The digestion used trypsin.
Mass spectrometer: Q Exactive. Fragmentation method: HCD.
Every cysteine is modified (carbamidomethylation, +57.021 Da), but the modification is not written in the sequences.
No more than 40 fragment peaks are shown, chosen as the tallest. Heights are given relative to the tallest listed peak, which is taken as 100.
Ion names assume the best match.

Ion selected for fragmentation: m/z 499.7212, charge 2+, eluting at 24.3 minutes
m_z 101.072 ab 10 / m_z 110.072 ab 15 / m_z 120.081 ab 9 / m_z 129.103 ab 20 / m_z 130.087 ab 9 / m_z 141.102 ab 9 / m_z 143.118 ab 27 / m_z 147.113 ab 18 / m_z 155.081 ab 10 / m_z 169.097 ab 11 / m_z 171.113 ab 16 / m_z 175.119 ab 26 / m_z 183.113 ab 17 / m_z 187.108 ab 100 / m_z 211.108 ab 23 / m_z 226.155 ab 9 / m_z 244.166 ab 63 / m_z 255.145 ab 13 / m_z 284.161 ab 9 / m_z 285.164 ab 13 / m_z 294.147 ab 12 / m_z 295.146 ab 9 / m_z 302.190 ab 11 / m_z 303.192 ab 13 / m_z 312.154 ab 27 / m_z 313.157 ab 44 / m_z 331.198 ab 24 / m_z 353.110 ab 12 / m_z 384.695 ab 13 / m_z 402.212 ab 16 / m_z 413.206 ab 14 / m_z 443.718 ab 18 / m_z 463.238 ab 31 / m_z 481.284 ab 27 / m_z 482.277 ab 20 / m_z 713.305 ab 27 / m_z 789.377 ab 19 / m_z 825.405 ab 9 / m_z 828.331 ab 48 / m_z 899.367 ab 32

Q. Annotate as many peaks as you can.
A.
| m/z | ion |
|---|---|
| 175.119 | y1 +R |
| 713.305 | y5 |
| 828.331 | y6 +D |
| 899.367 | y7 +A |
| 171.113 | b2 +VA |
| 143.118 | a2 |
| 101.072 | immonium Q |

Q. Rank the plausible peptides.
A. VADSQCYR
Est. probability: 0.98
Alternative assignments: none in contention

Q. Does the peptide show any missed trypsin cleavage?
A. None present.

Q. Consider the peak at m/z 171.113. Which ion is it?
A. At m/z 171.113 the ion is b2, which denotes the first 2 residues (VA), charge 1+.